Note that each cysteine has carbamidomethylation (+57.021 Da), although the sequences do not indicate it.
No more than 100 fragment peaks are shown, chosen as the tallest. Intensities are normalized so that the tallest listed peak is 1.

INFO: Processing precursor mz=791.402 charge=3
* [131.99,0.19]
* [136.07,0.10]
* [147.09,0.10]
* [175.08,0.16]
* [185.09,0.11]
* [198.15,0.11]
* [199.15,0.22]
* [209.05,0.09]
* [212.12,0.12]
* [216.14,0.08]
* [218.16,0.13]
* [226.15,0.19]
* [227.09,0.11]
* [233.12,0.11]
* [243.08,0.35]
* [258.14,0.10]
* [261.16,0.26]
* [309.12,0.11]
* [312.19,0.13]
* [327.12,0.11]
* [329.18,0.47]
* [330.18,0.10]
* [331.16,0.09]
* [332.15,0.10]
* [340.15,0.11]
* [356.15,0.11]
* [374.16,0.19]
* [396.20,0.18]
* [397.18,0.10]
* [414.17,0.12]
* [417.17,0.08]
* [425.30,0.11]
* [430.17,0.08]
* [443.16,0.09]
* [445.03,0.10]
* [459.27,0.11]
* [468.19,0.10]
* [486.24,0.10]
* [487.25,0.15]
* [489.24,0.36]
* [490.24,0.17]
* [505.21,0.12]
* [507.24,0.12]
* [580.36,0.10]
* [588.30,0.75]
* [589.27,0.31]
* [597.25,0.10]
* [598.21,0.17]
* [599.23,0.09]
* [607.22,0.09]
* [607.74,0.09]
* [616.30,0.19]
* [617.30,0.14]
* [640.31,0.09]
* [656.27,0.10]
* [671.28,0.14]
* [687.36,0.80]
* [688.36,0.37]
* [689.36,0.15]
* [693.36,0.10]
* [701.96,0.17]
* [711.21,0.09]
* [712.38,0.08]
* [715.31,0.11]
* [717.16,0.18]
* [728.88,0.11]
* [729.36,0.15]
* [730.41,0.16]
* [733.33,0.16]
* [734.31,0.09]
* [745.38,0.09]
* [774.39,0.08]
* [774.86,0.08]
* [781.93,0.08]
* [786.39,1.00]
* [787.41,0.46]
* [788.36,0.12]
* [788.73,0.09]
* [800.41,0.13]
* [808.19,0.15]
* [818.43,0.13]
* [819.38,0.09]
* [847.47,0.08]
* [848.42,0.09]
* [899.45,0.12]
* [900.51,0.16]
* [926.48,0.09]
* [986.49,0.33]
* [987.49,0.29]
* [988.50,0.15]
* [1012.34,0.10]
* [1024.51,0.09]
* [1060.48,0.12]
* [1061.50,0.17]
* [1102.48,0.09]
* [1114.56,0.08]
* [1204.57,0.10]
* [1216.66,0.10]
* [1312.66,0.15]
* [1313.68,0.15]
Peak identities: y1 (175.08); y3 (329.18); y4 (489.24); y5 (588.30); y6 (687.36); y7 (786.39); y8 (899.45); y9 (986.49); y10 (1114.56); y12 (1312.66); b2 (243.08); b3 (340.15); b5 (616.30); b6 (729.36); b9 (1060.48); a3 or y3-NH3 (312.19); immonium Y (136.07); y5 isotope (589.27); y6 isotope (688.36); y7 isotope (787.41)
Peptide: NQPYILSDEPTQSLVVVCPGR [99%]
PTMs: only the fixed ones | Formula: C103H166N28O34S | Protein: Aldose 1-epimerase (Tery_3963, Q10XN6) | Residues whose order the peaks leave open: N1-Q2, Y4-I5, S7-E9, P10-T11, P19-G20

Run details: The sample originates from Trichodesmium erythraeum IMS101. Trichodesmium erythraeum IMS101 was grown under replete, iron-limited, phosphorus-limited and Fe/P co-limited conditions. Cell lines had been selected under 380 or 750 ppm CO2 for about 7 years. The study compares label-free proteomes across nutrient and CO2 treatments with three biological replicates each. Sample conditions: strain: IMS101. Cleavage enzyme: trypsin. Measured on Orbitrap Fusion. Expect fragment mass errors of up to 0.5 m/z.